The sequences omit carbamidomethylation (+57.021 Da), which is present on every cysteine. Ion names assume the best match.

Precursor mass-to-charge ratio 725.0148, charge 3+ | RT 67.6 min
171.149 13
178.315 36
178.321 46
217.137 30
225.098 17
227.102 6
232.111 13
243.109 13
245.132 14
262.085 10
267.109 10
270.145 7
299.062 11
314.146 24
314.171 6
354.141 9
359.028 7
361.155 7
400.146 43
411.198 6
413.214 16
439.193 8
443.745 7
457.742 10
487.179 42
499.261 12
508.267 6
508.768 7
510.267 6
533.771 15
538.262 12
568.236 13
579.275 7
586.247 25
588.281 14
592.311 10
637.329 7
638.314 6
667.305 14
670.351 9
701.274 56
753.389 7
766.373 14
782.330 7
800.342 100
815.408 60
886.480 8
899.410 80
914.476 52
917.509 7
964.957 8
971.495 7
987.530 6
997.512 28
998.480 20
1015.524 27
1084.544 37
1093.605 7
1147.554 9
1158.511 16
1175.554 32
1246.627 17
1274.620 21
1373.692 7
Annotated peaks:
y3 400.146
y4 487.179
y5 586.247
y6 701.274
y7 800.342
y8 899.410
y9 998.480
y10 1158.511
y17^2+ 964.957
b2 245.132
b7 815.408
b8 914.476
b8^2+ 457.742
b9 1015.524
b9^2+ 508.267
b10 1175.554
b10^2+ 588.281
b11 1274.620
b12 1373.692
y5-H2O 568.236
y7-H2O 782.330
b9-H2O 997.512
b9-H2O^2+ 499.261
b10-H2O^2+ 579.275
a2 217.137
a8 886.480
a9 987.530
a10 1147.554
a11 1246.627
SH internal 225.098
PE internal 227.102
TC internal 262.085
HE internal 267.109
VVD internal 314.171
SHE internal 354.141
VTC internal 361.155
DVSH internal 439.193
b9^2+ isotope 508.768
Top candidate: MISRTPEVTCVVVDVSHED 99%
Modified residues: only the fixed ones
Matched intensity: 70%
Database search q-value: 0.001
Specificity: one end was not made by the enzyme

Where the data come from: Source organism: Homo sapiens. Digested with chymotrypsin. Fragmentation method: HCD.